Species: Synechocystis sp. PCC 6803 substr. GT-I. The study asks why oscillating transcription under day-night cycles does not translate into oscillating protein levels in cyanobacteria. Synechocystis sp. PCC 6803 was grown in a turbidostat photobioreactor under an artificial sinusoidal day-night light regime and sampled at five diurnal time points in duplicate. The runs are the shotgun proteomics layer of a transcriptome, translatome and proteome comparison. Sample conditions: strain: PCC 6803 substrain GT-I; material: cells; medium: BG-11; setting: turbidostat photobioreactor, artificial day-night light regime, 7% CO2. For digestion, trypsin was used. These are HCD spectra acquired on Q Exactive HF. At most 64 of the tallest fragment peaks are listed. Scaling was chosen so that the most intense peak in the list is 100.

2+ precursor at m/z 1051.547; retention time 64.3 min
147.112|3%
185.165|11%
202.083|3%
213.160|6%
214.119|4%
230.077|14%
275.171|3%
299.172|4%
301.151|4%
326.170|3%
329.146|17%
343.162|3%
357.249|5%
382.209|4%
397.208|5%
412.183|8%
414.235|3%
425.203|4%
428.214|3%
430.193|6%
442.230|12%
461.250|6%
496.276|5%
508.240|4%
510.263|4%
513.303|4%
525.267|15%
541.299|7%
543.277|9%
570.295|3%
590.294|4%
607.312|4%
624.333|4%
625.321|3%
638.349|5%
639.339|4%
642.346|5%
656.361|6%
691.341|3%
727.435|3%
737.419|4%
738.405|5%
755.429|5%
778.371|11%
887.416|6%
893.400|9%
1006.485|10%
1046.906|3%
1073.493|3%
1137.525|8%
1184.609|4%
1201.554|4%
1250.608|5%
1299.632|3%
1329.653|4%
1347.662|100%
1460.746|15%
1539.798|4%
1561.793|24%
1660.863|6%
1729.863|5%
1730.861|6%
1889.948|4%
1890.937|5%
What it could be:
1. LVNN[Deamidated]VTLPLMLDSTEWQK | weak
2. LVN[Deamidated]NVTLPLMLDSTEWQK | weak
Too few site-determining ions to place the modification firmly.
Neutral mass: 2101.079 Da
Annotation, taking the likeliest candidate:
m/z 147.112: y1
m/z 185.165: a2
m/z 202.083: int(NN[Deamidated]-CO)
m/z 213.160: b2
m/z 214.119: int(VN)
m/z 230.077: int(NN[Deamidated])
m/z 275.171: y2
m/z 329.146: int(VNN[Deamidated])
m/z 414.235: a4
m/z 425.203: b4-NH3
m/z 428.214: int(VNN[Deamidated]V)
m/z 430.193: int(NN[Deamidated]VT)
m/z 442.230: b4
m/z 461.250: y3
m/z 513.303: a5
m/z 541.299: b5
m/z 570.295: int(PLMLD)
m/z 590.294: y4
m/z 624.333: b6-H2O
m/z 625.321: b6-NH3
m/z 642.346: b6
m/z 691.341: y5
m/z 727.435: a7
m/z 737.419: b7-H2O
m/z 738.405: b7-NH3
m/z 755.429: b7
m/z 778.371: y6
m/z 893.400: y7
m/z 1006.485: y8
m/z 1137.525: y9
m/z 1250.608: y10
m/z 1329.653: y11-H2O
m/z 1347.662: y11
m/z 1460.746: y12
m/z 1561.793: y13
m/z 1660.863: y14